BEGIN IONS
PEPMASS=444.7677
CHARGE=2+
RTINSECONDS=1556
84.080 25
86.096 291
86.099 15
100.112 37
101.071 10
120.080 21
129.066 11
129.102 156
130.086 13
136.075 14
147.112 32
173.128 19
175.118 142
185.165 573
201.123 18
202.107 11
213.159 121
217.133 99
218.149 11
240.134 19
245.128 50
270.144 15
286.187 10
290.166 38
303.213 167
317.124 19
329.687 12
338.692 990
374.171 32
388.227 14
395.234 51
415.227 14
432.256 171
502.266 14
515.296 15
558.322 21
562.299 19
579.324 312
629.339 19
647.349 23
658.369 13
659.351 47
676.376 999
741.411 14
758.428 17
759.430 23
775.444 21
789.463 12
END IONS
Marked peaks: y1 +R = 175.118; y2 +K = 303.213; y3 +E = 432.256; y4 +F = 579.324; y4++ = 290.166; y5 +P = 676.376; y5++ = 338.692; y6 +L = 789.463; y6++ = 395.234; b2 +VL = 213.159; y2-NH3 = 286.187; y3-NH3 = 415.227; y4-NH3 = 562.299; y5-H2O = 658.369; y5-NH3 = 659.351; y5-H2O++ = 329.687; a2 = 185.165; int PF-CO = 217.133; int PF = 245.128; int PFE = 374.171; int PFEK = 502.266; imm. K-NH3 = 84.080; imm. L/I = 86.096; imm. F = 120.080
Peptide call: VLPFEKR
Confidence in the match: 99%
Share of listed intensity explained: 88%; Order not fixed by the main ion series: none

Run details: Material from Prevotella intermedia ATCC 25611 = DSM 20706 was analysed. Conditions of this sample: strain: ATCC 25611. Proteins were subjected to digestion with trypsin. Which instrument? Orbitrap Fusion Lumos.